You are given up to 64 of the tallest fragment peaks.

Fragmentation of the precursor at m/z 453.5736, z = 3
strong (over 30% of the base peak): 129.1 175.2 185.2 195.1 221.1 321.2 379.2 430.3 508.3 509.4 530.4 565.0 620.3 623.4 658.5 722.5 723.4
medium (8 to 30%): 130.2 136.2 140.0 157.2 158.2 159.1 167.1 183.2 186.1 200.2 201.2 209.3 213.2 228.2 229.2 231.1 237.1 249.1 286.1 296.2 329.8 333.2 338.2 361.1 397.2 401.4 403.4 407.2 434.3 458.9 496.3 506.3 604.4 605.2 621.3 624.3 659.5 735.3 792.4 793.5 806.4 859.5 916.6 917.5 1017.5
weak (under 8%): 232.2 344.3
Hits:
1. IVETGHVDGLYR: 0.99
Modified residues: none; Molecular formula: C60H95N17O19; Calculated mass: 1357.6990 Da; Mass error: -0.0 ppm; Explained intensity: 36%; Cleavages seen: 8 of 11; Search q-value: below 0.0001; Protein match: Oligopeptide transport ATP-binding protein AppF (MSMEG_0639, A0QQ61); Precursor neutral mass: 1357.699 Da; Residues whose order the peaks leave open: I1-V2, V7-D8, G9-L10
Annotated peaks: 136.2 = immonium Y, 175.2 = y1, 185.2 = a2, 213.2 = b2, 321.2 = y2-NH3, 338.2 = y2, 430.3 = y7^2, 458.9 = y8^2, 508.3 = y4, 623.4 = y5 or y11^2, 722.5 = y6, 723.4 = y6 13C, 859.5 = y7, 916.6 = y8, 1017.5 = y9

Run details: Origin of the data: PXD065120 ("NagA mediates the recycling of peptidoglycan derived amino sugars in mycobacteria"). Sample origin: Mycolicibacterium smegmatis. Sample conditions: material: whole cells; medium: Middlebrook 7H9; time: mid-exponential phase (OD600 0.8); genotype: wild type. The proteins had been digested by trypsin. These spectra were measured on Orbitrap Fusion. Expect fragment mass errors of up to 0.5 m/z.